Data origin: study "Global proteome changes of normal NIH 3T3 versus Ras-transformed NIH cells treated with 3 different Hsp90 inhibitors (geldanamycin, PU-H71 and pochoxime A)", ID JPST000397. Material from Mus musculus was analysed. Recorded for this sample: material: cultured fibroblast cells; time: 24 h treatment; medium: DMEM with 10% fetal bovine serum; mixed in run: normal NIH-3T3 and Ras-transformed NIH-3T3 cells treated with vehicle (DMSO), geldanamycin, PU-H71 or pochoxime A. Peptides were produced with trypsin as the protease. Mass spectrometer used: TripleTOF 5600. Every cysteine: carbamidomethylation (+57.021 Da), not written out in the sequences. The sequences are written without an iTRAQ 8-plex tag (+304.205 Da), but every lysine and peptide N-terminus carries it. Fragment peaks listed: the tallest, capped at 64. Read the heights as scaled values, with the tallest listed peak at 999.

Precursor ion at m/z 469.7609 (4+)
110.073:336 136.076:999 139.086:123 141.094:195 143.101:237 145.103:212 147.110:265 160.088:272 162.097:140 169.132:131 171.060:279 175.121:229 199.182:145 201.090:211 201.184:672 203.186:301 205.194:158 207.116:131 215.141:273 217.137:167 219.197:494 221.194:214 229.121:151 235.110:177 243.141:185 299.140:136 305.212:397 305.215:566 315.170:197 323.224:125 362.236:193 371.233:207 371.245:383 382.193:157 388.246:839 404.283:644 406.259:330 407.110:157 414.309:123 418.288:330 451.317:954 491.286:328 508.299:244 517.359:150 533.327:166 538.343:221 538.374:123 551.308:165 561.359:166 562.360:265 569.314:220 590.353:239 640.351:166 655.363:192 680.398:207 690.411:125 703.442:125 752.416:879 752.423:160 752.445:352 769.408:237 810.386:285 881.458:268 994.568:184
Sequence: TYAEILEPFHPVR 99%
Precursor error: -2.8 ppm
Share of listed intensity explained: 24%
Cleavages seen: 10 of 12
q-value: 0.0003
Order not fixed by the main ion series: P11-V12
Peak identities: y1 (175.121) | y3 (371.245) | y4 (508.299) | y5 (655.363) | y6 (752.423) | y7 (881.458) | b1 (406.259) | b2 (569.314) | b3 (640.351) | b4 (769.408) | b2-18 (551.308) | imm H (110.073) | imm Y (136.076) | cleaved tag (305.212)